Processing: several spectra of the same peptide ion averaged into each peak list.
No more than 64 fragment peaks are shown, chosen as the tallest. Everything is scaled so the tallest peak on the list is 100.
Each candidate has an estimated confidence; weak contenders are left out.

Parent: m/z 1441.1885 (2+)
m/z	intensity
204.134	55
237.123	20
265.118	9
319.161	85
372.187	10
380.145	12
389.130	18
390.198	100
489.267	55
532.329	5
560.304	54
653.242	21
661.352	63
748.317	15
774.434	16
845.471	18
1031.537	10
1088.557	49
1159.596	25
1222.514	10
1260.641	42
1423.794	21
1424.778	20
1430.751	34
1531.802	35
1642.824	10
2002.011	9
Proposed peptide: TYDSADLN[Deamidated]GGNLQTGLTAGGEALTAVAN[Deamidated]GK
Conf.: 70%
Runners-up: TYDSADLNGGN[Deamidated]LQTGLTAGGEALTAVAN[Deamidated]GK 25%
Protein: Flagellin (fliC, P04949) | Taxon: Escherichia coli
Matched peaks for the first candidate: y2 = 204.134; a2 = 237.123; b2 = 265.118; y3 = 319.161; y4-H2O = 372.187; b3 = 380.145; DSAD internal = 389.130; y4 = 390.198; y5 = 489.267; y6 = 560.304; b6 = 653.242; y7 = 661.352; b7-H2O = 748.317; y8 = 774.434; y9 = 845.471; y11 = 1031.537; y12 = 1088.557; y13 = 1159.596; b12 = 1222.514; y14 = 1260.641; y16 = 1430.751; y17 = 1531.802; y18-NH3 = 1642.824

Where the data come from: The sample was sourced from Escherichia coli. Fragmentation used: HCD.